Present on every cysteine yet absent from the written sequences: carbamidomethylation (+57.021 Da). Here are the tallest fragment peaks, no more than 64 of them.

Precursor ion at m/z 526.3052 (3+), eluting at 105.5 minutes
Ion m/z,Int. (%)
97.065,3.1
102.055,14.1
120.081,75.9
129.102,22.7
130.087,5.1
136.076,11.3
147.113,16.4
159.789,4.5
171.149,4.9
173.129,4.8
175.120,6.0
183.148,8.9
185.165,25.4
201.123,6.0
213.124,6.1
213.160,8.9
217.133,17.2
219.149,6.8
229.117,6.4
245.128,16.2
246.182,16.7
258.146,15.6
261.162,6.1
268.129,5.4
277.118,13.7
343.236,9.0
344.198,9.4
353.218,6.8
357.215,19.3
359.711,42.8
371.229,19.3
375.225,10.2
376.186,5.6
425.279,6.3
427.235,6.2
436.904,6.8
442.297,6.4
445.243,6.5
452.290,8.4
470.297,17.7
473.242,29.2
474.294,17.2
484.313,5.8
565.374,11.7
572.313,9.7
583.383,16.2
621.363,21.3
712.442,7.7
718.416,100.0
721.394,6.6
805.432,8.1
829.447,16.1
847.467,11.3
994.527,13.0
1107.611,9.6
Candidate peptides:
  VLTGVLFEPFVEVK (prob. 99%)
Elemental formula: C77H121N15O20 | Theoretical neutral mass: 1575.8912 Da | Precursor mass error: +1.6 ppm | Protein: Ferritin (KIW84_021039, A0A9D4Y7B2) | Species: Pisum sativum | Observed mass: 1575.894 Da | Order not shown by the fragments: V1-L2, T3-G4, F7-E8
Peak labels: y1 at 147.11, y2 at 246.18, y3 at 375.23, y4 at 474.29, y5 at 621.36, y6 at 718.42, y6++ at 359.71, y8 at 994.53, y9 at 1107.61, b2 at 213.16, b4 at 371.23, b5 at 470.30, b6 at 583.38, y1-H2O at 129.10, y1-NH3 at 130.09, y3-H2O at 357.22, y7-H2O at 829.45, b4-H2O at 353.22, b5-H2O at 452.29, b6-H2O at 565.37, b7-H2O at 712.44, a2 at 185.17, a4 at 343.24, int(VE-CO) at 201.12, int(PF-CO) at 217.13, int(VE) at 229.12, int(PF) at 245.13, int(TGV) at 258.15, int(LF) at 261.16, int(FE) at 277.12, int(PFV) at 344.20, int(FVE) at 376.19, int(EPFV) at 473.24, int(PFVEV) at 572.31, imm E at 102.06, imm F at 120.08

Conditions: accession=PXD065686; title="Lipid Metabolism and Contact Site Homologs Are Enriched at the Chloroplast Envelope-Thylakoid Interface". Sample: Lathyrus oleraceus. The sample: material: chloroplast membrane fraction; extract: sucrose gradient membrane fraction, in-gel tryptic digest. The proteins had been digested by trypsin. Instrument | Orbitrap Eclipse.